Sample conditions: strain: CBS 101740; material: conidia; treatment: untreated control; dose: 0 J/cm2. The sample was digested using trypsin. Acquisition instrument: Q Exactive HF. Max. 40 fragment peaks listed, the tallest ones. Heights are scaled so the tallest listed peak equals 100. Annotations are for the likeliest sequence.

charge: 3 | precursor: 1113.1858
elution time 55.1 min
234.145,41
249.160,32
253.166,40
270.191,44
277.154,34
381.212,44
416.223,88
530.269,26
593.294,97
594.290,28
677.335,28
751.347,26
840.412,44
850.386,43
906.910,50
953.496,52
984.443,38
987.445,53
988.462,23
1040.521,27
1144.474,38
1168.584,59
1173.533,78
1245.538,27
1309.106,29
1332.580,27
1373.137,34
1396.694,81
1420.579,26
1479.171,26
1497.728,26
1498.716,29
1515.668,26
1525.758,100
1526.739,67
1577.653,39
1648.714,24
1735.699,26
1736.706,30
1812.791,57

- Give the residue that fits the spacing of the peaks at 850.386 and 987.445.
  Between the peaks lies a gap of 137.059, matching histidine (H), for which the residue mass is 137.059.

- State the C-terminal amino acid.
  It is lysine (K).

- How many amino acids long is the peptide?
  28 amino acid residues.

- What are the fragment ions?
  m/z 234.145: y2
m/z 381.212: y3
m/z 593.294: y5
m/z 850.386: y7
m/z 987.445: y8
m/z 1173.533: y9
m/z 1515.668: y12
m/z 1812.791: y15
m/z 906.910: y15 2+
m/z 270.191: b2
m/z 840.412: b7
m/z 953.496: b8
m/z 1040.521: b9
m/z 1168.584: b10
m/z 1396.694: b12
m/z 1525.758: b13
m/z 1309.106: b22 2+
m/z 1373.137: b23 2+
m/z 1479.171: b25 2+
m/z 253.166: b2-NH3

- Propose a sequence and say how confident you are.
  LRPSEEQLSQIDEPAEENVWHEQPDFSK
Conf.: 90%

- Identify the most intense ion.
  The annotation at m/z 1525.758 is b13, which stands for the first 13 residues (LRPSEEQLSQIDE), charge 1+.

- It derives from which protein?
  Uncharacterized protein (ASPBRDRAFT_119451, A0A1L9USW0), residues 171 to 198.